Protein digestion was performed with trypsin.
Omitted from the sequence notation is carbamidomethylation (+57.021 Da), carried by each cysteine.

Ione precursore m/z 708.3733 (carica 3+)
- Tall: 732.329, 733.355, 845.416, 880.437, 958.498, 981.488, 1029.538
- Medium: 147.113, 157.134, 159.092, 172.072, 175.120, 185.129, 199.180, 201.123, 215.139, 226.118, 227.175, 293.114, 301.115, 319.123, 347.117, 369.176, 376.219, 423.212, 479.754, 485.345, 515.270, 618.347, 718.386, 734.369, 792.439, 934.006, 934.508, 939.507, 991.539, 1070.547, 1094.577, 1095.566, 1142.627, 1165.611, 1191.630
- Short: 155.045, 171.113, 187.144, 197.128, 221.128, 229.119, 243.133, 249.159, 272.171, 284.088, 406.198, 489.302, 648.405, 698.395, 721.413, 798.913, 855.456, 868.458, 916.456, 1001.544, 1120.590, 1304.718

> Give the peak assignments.
147.113 [y1+], 376.219 [y3+], 489.302 [y4+], 618.347 [y5+], 880.437 [y7+], 981.488 [y8+], 1094.577 [y9+], 1165.611 [y10+], 732.329 [b6+], 845.416 [b7+], 423.212 [b7++], 958.498 [b8+], 479.754 [b8++], 1029.538 [b9+], 515.270 [b9++], 1142.627 [b10+], 916.456 [b16-NH3++], 1001.544 [a9+], 157.134 [int. LA-CO], 185.129 [int. LA], 187.144 [int. IT-CO], 197.128 [int. IT-H2O], 199.180 [int. IL-CO], 201.123 [int. DI-CO], 215.139 [int. IT], 227.175 [int. IL], 229.119 [int. DI], 243.133 [int. EL]

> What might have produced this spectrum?
YRPEADILAITFDELTQK
Certainty: confident, 99%